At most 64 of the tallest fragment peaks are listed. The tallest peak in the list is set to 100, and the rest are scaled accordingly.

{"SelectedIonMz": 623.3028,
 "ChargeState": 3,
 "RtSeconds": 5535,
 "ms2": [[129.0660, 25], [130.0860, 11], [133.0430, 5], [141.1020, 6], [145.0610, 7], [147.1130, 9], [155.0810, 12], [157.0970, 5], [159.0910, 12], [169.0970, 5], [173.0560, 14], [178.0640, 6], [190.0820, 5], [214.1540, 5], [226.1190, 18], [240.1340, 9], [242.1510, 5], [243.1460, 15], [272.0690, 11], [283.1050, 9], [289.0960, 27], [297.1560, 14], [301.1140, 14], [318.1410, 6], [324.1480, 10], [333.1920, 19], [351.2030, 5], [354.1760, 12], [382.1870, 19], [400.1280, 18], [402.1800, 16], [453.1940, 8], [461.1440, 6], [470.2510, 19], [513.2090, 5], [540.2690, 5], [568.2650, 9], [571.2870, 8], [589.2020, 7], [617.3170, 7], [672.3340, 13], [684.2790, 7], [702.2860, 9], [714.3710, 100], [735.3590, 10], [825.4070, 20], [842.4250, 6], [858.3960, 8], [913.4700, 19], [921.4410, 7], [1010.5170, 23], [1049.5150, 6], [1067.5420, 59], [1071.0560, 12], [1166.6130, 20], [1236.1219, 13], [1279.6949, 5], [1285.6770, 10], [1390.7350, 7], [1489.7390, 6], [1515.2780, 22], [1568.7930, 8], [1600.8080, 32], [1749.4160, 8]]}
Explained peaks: 147.1130 (y1 +K), 333.1920 (y2 +W), 470.2510 (y3 +H), 617.3170 (y4 +F), 714.3710 (y5 +P), 842.4250 (y6 +Q), 913.4700 (y7 +A), 1010.5170 (y8 +P), 1067.5420 (y9 +G), 1166.6130 (y10 +V), 1279.6949 (y11 +L), 173.0560 (b2 +GD), 301.1140 (b3 +Q), 461.1440 (b4 +C[+57.0215]), 589.2020 (b5 +Q), 702.2860 (b6 +L), 130.0860 (y1-NH3), 825.4070 (y6-NH3), 1390.7350 (y12-NH3), 283.1050 (b3-H2O), 684.2790 (b6-H2O), 145.0610 (a2), 141.1020 (int PA-CO), 155.0810 (int GP), 157.0970 (int VG), 169.0970 (int PA), 214.1540 (int QL-CO), 226.1190 (int QP), 242.1510 (int QL), 289.0960 (int QC[+57.0215]), 297.1560 (int PAQ), 324.1480 (int HW), 354.1760 (int GPAQ), 382.1870 (int PFH), 402.1800 (int C[+57.0215]QL), 568.2650 (int PFHW), 133.0430 (imm(C(cam))), 159.0910 (imm(W))
Possible sequences:
1. GDQC[+57.0215]QLVGPAQPFHWK: 99%
Mods: carbamidomethylation on C4
Elemental formula: C84H122N24O23S
Theoretical neutral mass: 1866.8835 Da
Intensity explained: 67%
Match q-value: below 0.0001
Precursor neutral mass: 1866.887 Da
Residues the ladder does not order: G1-D2

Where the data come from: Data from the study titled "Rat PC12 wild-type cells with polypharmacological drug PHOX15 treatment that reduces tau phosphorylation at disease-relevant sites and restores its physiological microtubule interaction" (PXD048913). The specimen is from Rattus norvegicus. The study tests whether the 2-phenyloxazole compound PHOX15, which inhibits tau aggregation and the tau kinases GSK3β and Cdk5, changes protein levels and phosphorylation in neuronal cells. Neuronally differentiated rat PC12 cells were treated with PHOX15 or DMSO carrier and analysed by label-free proteomics and TiO2-enriched phosphoproteomics. The digesting enzyme was trypsin. Acquisition was done on Q Exactive.